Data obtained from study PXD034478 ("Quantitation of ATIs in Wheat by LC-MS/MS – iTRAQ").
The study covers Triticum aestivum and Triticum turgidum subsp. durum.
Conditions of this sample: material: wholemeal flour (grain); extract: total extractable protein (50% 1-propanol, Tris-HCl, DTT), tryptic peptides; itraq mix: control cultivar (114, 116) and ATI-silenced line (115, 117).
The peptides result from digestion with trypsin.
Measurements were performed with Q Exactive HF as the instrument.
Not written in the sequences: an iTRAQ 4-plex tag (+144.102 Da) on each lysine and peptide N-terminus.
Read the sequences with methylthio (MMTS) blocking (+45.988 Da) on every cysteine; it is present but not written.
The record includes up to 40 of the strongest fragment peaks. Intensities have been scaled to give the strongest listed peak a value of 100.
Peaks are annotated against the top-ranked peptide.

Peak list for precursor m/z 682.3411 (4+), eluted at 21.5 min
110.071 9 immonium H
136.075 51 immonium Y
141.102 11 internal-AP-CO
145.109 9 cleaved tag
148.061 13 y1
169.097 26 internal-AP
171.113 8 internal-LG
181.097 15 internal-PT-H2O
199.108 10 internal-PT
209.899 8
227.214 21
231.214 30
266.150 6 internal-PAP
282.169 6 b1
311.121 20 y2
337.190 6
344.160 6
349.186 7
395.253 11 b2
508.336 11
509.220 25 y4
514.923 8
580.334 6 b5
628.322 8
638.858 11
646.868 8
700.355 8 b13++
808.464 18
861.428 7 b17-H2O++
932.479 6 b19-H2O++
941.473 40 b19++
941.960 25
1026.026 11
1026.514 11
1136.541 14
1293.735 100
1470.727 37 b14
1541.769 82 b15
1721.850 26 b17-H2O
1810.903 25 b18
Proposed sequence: HLGGAVSSSQHHGAAPTAAPAPAPTYE (90%)
Modifications: only the fixed ones
Precursor mass error: +0.8 ppm
Protein match: GRAM domain-containing protein (TRITD_5Bv1G235200, A0A9R0XME0)
Protein's organism: Triticum turgidum
Precursor neutral mass: 2725.335 Da
Residues the ladder does not order: G3-A5, V6-G13, P16-A18, P20-A23, P24-T25